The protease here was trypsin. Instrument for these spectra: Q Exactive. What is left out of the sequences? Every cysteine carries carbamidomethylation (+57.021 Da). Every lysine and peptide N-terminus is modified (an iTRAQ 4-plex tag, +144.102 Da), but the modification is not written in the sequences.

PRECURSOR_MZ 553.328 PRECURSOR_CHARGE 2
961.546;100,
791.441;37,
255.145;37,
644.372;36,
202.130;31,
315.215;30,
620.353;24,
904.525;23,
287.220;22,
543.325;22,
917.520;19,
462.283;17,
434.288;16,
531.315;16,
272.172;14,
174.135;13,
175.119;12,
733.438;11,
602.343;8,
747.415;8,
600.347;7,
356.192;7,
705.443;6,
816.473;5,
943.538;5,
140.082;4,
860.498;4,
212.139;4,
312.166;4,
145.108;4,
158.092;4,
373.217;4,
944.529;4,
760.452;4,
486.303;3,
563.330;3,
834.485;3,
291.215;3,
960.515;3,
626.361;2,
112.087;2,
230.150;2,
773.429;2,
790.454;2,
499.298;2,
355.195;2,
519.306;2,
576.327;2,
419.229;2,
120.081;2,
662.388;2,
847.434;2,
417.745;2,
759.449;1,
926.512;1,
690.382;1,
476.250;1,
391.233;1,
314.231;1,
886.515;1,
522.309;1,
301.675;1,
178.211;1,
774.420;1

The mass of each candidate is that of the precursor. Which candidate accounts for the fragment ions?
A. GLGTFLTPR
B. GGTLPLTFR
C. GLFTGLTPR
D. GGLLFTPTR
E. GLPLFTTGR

Option C. b and y ions with a match: 11 for A, 3 for B, 15 for C, 5 for D and 5 for E.

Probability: 0.99
Peak assignments: 112.09 R-NH3 immonium, 120.08 F immonium, 145.11 tag ion, 158.09 y1-NH3, 174.14 a1, 175.12 y1, 202.13 b1, 255.15 y2-NH3, 272.17 y2, 287.22 a2, 315.22 b2, 356.19 y3-NH3, 373.22 y3, 419.23 LFTG internal, 434.29 a3, 462.28 b3, 486.30 y4, 543.33 y5, 563.33 b4, 602.34 b5-H2O, 620.35 b5, 626.36 y6-H2O, 644.37 y6, 705.44 a6, 733.44 b6, 773.43 y7-H2O, 774.42 y7-NH3, 791.44 y7, 816.47 b7-H2O, 834.49 b7, 886.52 y8-H2O, 904.53 y8